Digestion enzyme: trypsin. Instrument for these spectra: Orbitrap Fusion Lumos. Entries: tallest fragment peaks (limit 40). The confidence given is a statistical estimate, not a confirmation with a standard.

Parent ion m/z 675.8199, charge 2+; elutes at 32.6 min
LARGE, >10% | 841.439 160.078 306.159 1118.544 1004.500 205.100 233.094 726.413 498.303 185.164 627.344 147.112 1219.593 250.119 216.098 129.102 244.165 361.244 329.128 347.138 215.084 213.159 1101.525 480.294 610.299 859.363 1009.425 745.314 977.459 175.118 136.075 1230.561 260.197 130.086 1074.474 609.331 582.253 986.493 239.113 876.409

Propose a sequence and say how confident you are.
1) MTNYDVEHTIK, firm

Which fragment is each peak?
147.112	y1
260.197	y2
361.244	y3
498.303	y4
627.344	y5
726.413	y6
841.439	y7
1004.500	y8
1118.544	y9
1219.593	y10
610.299	y10 2+
233.094	b2
347.138	b3
129.102	y1-H2O
130.086	y1-NH3
480.294	y4-H2O
609.331	y5-H2O
986.493	y8-H2O
1101.525	y9-NH3
215.084	b2-H2O
329.128	b3-H2O
205.100	a2
216.098	internal TN
239.113	internal HT
136.075	immonium Y